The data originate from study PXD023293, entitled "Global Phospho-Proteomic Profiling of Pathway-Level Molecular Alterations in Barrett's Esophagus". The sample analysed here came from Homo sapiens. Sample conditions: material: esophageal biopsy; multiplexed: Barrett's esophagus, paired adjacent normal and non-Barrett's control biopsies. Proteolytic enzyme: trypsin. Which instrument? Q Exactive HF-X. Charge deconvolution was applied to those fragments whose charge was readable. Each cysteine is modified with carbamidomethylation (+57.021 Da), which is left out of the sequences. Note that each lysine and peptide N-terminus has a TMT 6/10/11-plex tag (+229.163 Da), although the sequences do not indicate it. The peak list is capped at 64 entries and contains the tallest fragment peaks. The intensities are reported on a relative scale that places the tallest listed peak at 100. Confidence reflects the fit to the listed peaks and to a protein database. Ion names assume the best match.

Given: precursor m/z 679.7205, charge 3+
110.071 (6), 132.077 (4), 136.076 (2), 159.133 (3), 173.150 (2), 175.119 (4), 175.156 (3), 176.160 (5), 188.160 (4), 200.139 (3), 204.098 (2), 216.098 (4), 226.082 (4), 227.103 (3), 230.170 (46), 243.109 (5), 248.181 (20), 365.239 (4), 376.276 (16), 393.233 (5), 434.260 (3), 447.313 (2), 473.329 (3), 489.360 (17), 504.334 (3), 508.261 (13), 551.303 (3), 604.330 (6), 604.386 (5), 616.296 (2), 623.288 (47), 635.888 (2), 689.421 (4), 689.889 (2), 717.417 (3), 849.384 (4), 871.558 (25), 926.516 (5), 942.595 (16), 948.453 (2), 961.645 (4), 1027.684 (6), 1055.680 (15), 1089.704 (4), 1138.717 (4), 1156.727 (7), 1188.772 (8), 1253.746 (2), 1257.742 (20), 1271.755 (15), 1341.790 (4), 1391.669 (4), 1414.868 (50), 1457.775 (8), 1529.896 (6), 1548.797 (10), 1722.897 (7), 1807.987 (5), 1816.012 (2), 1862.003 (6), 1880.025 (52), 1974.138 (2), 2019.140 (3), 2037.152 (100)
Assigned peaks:
precursor	2037.15
y8	1414.87
b3	623.29
tag ion	230.17
y2	489.36
y1	376.28
b2	508.26
b9	1548.80
y6	1188.77
y9	1529.90
b1	393.23
y3	604.39
PEVQKD internal	926.52
b5	849.38
y5	1089.70
y4	961.65
a1	365.24
immonium Y	136.08
b6	948.45
Candidate: YDDPEVQKDIK
Match probability: 0.99
Modified residues: only the fixed ones
Matched intensity: 53%
Backbone bonds with an ion: 9 of 10
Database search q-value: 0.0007
From protein: Stress-70 protein, mitochondrial (HSPA9, P38646)
Residues: 128-138